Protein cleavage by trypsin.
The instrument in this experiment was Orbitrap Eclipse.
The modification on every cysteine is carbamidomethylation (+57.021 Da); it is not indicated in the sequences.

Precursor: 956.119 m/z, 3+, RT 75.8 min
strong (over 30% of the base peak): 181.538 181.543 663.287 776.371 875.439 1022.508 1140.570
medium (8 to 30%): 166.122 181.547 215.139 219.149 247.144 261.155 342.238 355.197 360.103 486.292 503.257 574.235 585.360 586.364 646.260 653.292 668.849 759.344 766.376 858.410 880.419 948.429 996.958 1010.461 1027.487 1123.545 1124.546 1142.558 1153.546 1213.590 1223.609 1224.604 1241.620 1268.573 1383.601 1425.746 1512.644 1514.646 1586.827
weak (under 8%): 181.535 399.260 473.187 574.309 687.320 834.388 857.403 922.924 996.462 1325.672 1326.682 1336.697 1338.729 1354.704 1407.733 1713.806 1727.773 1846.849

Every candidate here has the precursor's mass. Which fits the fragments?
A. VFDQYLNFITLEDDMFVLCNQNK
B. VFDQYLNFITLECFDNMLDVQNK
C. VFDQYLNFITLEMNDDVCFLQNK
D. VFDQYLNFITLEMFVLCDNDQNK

A, sequence VFDQYLNFITLEDDMFVLCNQNK. The matched b and y ions number 19 for A, 11 for B, 11 for C and 11 for D.

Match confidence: 99%
Explained peaks: 215.139 -> IT internal; 219.149 -> a2; 247.144 -> b2; 261.155 -> y2; 360.103 -> EDD internal; 473.187 -> LEDD internal; 503.257 -> y4; 646.260 -> y5-NH3; 653.292 -> b5; 663.287 -> y5; 759.344 -> y6-NH3; 766.376 -> b6; 776.371 -> y6; 858.410 -> y7-NH3; 875.439 -> y7; 880.419 -> b7; 1010.461 -> b8-NH3; 1022.508 -> y8; 1027.487 -> b8; 1123.545 -> b9-NH3; 1124.546 -> b9-NH3 isotope; 1140.570 -> b9; 1153.546 -> y9; 1223.609 -> b10-H2O; 1224.604 -> b10-H2O isotope; 1241.620 -> b10; 1268.573 -> y10; 1336.697 -> b11-H2O; 1354.704 -> b11; 1383.601 -> y11; 1512.644 -> y12; 1713.806 -> b14